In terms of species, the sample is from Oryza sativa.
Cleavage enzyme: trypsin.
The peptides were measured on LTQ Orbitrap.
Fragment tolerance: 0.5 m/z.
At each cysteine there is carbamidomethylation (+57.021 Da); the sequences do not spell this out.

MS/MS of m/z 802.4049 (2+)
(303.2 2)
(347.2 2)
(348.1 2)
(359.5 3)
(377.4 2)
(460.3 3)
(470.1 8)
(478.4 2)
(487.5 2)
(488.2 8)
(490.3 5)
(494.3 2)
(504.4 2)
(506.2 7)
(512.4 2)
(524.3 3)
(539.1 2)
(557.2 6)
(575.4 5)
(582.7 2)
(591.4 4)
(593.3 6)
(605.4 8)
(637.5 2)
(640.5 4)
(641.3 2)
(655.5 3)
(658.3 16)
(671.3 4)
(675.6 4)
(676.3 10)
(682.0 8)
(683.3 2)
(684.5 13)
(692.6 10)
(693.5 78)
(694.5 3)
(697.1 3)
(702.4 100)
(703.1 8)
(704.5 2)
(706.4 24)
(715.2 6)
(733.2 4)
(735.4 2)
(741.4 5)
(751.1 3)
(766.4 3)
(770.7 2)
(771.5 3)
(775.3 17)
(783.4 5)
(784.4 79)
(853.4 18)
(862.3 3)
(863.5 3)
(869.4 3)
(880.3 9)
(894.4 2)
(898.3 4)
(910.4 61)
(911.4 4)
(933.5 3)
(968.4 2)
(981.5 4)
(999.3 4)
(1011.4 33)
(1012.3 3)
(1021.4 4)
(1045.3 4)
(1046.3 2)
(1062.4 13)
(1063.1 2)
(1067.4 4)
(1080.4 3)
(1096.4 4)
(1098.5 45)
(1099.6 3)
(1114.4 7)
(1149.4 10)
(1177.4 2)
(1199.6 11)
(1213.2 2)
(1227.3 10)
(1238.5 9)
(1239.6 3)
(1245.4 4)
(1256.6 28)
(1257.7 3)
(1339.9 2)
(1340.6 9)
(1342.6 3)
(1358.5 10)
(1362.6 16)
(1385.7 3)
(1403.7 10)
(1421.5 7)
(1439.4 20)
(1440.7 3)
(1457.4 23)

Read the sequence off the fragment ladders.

Precursor record: m/z 802.4049 | charge 2+ | neutral mass 1602.795 Da.

Start at 19.018 (water plus a proton) and follow the y series from the C-terminus:
y(n) 490.3: +471.3 = an open gap
y(n) 605.4: +115.1 = D
y(n) 706.4: +101.0 = T
y(n) 853.4: +147.0 = F
y(n) 910.4: +57.0 = G
y(n) 1011.4: +101.0 = T
y(n) 1098.5: +87.1 = S
y(n) 1199.6: +101.1 = T
y(n) 1256.6: +57.0 = G
y(n) 1403.7: +147.1 = F
Mass difference, last y ion to MH+: 200.1 = a mass that would fit A + E, or L/I + S, or T + V

b-ion ladder, read starting at the N-terminus, from a single proton (1.007):
b(n) 506.2: +505.2 = an open gap
b(n) 593.3: +87.1 = S
b(n) 898.3: +305.0 = an open gap
b(n) 999.3: +101.0 = T
b(n) 1114.4: +115.1 = D
b(n) 1245.4: +131.0 = M
b(n) 1358.5: +113.1 = L/I
b(n) 1457.4: +98.9 = V
Going from the last b ion to the whole peptide (MH+ minus water): 128.4 = K/Q

Partial sequence: [200.1 Da]FGTSTGFTDMLV(K/Q). L stands for leucine or isoleucine, which have the same mass.

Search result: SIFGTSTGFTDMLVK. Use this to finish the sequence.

The gap of 200.1 is SI, calculated 200.116.
The whole peptide comes to 1602.796 Da, against 1602.795 measured.

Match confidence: 99%
Peak annotations: 702.4: y13^2, 693.5: y13-H2O^2, 910.4: y8, 1098.5: y10, 1011.4: y9, 1256.6: y12, 706.4: y6, 1457.4: b14, 853.4: y7, 1199.6: y11, 1358.5: b13, 676.3: b7-H2O, 1227.3: b12-H2O, 1403.7: y13, 1238.5: y12-H2O, 1340.6: b13-H2O, 880.3: b9-H2O, 605.4: y5, 488.2: b5-H2O, 1114.4: b11, 506.2: b5, 593.3: b6, 490.3: y4, 981.5: b10-H2O, 911.4: y8 M+1, 898.3: b9, 999.3: b10, 1245.4: b12, 1096.4: b11-H2O, 1099.6: y10 M+1, 1257.7: y12 M+1, 1385.7: y13-H2O, 1012.3: y9 M+1, 1080.4: y10-H2O